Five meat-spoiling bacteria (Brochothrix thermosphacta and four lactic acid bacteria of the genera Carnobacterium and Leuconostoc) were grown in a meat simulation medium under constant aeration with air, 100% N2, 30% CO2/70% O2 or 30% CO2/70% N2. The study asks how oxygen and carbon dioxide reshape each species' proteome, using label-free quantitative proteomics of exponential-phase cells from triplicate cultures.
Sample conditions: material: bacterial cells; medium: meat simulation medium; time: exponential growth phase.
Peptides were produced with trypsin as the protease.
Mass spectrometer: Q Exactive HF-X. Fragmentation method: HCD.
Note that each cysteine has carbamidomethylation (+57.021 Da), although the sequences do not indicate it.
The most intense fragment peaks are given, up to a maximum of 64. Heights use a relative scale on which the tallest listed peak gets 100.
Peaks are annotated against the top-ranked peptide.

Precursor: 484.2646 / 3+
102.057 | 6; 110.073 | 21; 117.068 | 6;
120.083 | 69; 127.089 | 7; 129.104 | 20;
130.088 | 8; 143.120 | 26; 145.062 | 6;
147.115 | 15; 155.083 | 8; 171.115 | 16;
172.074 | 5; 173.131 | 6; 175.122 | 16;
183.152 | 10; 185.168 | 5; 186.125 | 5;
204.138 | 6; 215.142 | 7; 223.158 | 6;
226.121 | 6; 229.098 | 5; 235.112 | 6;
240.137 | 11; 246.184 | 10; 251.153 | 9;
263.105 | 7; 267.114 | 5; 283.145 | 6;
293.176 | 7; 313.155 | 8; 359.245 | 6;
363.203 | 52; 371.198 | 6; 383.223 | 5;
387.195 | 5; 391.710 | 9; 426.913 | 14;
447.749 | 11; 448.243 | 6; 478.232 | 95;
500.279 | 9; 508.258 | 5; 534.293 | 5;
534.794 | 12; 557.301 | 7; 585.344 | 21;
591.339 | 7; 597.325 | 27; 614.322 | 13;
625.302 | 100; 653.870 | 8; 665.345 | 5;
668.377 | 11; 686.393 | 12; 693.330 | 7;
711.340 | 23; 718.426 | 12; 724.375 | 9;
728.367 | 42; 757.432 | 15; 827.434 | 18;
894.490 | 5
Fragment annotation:
175.122	y1 +R
359.245	y3 +AI
585.344	y5 +PE
293.176	y5++
686.393	y6 +T
757.432	y7 +A
894.490	y8 +H
447.749	y8++
597.325	y11++ +GIE
653.870	y12++ +L
145.062	b2 +GS
557.301	b6
668.377	y6-H2O
240.137	b3-H2O
117.068	a2
102.057	immonium E
110.073	immonium H
ID: GSLGIEHATPEAIR [99%]
Modified residues: none; Calculated monoisotopic mass: 1449.7576 Da; Species: Carnobacterium maltaromaticum; Residues the ladder does not order: G1-S2, G4-E6, P10-E11, A12-I13
Probable co-eluting peptide: KEELGGNVFDSTR, charge 3, m/z 484.58; its peaks: y3 363.203, b3 387.195, y4 478.232, b4 500.279, b6 614.322, y5 625.302, y6 724.375, b7 728.367, b8 827.434